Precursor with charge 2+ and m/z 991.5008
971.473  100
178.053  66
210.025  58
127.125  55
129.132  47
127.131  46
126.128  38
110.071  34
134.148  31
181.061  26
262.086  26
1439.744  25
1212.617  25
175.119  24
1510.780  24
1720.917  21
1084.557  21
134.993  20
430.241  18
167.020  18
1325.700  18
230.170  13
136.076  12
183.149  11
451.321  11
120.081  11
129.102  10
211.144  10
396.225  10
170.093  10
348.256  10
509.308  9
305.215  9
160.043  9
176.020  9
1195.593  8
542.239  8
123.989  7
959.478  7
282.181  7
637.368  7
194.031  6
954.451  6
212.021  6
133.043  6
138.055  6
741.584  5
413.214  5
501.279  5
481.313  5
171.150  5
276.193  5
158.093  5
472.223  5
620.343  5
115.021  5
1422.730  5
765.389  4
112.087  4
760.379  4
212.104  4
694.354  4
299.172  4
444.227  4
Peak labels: 112.087 -> imm(R-NH3), 133.043 -> imm(C(cam)), 158.093 -> y1-NH3, 175.119 -> y1, 262.086 -> b2, 282.181 -> int(PLA), 299.172 -> int(LAN), 396.225 -> int(PLAN), 413.214 -> y4-NH3, 430.241 -> y4, 444.227 -> a4, 472.223 -> b4, 509.308 -> int(PLANL), 542.239 -> int(PNC(+57.02)GL), 637.368 -> int(PLANLQ), 760.379 -> y7, 954.451 -> y9-NH3, 971.473 -> y9, 1084.557 -> y10, 1195.593 -> y11-NH3, 1212.617 -> y11, 1325.700 -> y12, 1439.744 -> y13, 1510.780 -> y14, 1720.917 -> y16
Possible sequences:
* NM(+15.99)PLANLQIPNC(+57.02)GLPSAR: 99%
Mass error: -0.2 ppm; Bond coverage: 10 of 17; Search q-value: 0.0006; Source protein: BDNF/NT-3 growth factors receptor (Ntrk2, P15209); Protein positions: 183-200; Protein's organism: Mus musculus

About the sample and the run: Species in the dataset: Acyrthosiphon pisum and Mus musculus. The sample: material: tissue membrane protein fraction (pooled TMT mix of six tissues); tmt channels: kidney, heart, brain, liver, brown adipose tissue, white adipose tissue (2 replicates each), tissue mixture; extract: SDC-ACE enriched de-palmitoylated peptides; method: TMTpro labelling, high pH RP fractionation, Orbitrap Exploris 480, HCD; fraction: high pH fraction 01. Digested with trypsin. Fragmentation was done with HCD.